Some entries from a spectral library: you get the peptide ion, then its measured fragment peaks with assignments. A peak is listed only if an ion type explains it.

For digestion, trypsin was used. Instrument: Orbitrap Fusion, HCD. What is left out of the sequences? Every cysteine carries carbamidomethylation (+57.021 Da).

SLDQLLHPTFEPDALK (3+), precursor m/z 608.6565
147.113	5	y1
173.128	100	a2
201.123	17	b2
229.118	3	internal-LD
235.119	3	internal-HP
244.092	10	internal-DQ
251.150	6	internal-LH
260.196	4	y2
298.140	4	b3-H2O
316.150	4	b3
331.234	6	y3
357.177	14	internal-LDQ
364.234	4	internal-LLH
470.260	5	internal-LDQL
509.265	4	y9++
568.790	3	y10-H2O++
577.795	7	y10++
690.879	3	y12++
691.377	4	y12++ isotope
745.901	3	y13-H2O++
746.397	7	y13-NH3++
754.907	5	y13++
803.910	3	y14-NH3++
812.421	33	y14++
1017.521	37	y9
1154.579	7	y10
P(correct): 99%